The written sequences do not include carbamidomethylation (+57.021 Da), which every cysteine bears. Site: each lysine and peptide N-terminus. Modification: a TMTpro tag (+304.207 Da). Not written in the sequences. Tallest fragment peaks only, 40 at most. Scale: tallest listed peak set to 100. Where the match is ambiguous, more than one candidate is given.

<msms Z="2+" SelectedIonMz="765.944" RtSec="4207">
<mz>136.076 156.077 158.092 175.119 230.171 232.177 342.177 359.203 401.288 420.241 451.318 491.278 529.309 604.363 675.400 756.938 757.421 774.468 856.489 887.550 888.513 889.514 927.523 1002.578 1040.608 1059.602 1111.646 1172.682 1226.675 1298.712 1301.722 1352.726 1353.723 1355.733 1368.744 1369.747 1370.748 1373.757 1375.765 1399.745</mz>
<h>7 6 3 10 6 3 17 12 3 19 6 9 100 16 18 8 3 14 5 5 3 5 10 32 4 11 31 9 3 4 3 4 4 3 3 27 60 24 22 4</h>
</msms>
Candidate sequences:
1) DAIAVLDGIPSR (prob. 99%)
Elemental formula: C61[13C]7H116N16[15N]2O21
Explained intensity: 62%
Taxon: Mus musculus
Observed mass: 1529.873 Da
Peak labels:
y1	175.119
y3	359.203
y5	529.309
y7	757.421
y8	856.489
y9	927.523
y10	1040.608
y11	1111.646
b1	420.241
b2	491.278
b3	604.363
b4	675.400
b5	774.468
b6	887.550
b7	1002.578
b8	1059.602
b9	1172.682
y1-NH3	158.092
y3-NH3	342.177
parent-H2O^2	756.938

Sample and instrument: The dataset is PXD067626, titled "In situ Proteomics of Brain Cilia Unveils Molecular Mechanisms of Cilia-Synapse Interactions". The sample analysed here came from Mus musculus. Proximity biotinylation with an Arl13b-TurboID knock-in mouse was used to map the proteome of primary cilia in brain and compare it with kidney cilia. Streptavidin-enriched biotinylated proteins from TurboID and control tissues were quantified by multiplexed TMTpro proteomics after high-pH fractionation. Sample conditions: extract: streptavidin-enriched biotinylated proteins; fraction: fraction 5. Digested with trypsin. Fragmentation | HCD.